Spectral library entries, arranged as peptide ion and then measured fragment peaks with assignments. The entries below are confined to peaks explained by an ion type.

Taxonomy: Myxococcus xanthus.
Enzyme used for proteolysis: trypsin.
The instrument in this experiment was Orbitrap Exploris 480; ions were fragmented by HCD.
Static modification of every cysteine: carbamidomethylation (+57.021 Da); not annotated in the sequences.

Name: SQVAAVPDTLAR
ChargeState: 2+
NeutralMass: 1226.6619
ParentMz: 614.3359
data:
  - moz: 268.166
    RelativeIntensity: 23
    ion: "int AVP"
  - moz: 297.156
    RelativeIntensity: 31
    ion: "b3-H2O"
  - moz: 298.140
    RelativeIntensity: 23
    ion: "b3-NH3"
  - moz: 315.166
    RelativeIntensity: 365
    ion: "b3"
  - moz: 336.687
    RelativeIntensity: 18
    ion: "y6(2+)"
  - moz: 368.193
    RelativeIntensity: 45
    ion: "b4-H2O"
  - moz: 369.175
    RelativeIntensity: 35
    ion: "b4-NH3"
  - moz: 386.203
    RelativeIntensity: 112
    ion: "b4"
  - moz: 429.244
    RelativeIntensity: 25
    ion: "a5"
  - moz: 439.231
    RelativeIntensity: 66
    ion: "b5-H2O"
  - moz: 457.241
    RelativeIntensity: 145
    ion: "b5"
  - moz: 460.287
    RelativeIntensity: 192
    ion: "y4"
  - moz: 538.294
    RelativeIntensity: 27
    ion: "b6-H2O"
  - moz: 556.307
    RelativeIntensity: 35
    ion: "b6"
  - moz: 654.350
    RelativeIntensity: 17
    ion: "y6-H2O"
  - moz: 655.338
    RelativeIntensity: 38
    ion: "y6-NH3"
  - moz: 672.367
    RelativeIntensity: 1000
    ion: "y6"
  - moz: 771.435
    RelativeIntensity: 355
    ion: "y7"
  - moz: 842.473
    RelativeIntensity: 526
    ion: "y8"
  - moz: 896.486
    RelativeIntensity: 23
    ion: "y9-NH3"
  - moz: 913.509
    RelativeIntensity: 833
    ion: "y9"
  - moz: 1012.577
    RelativeIntensity: 579
    ion: "y10"
P(correct): 0.99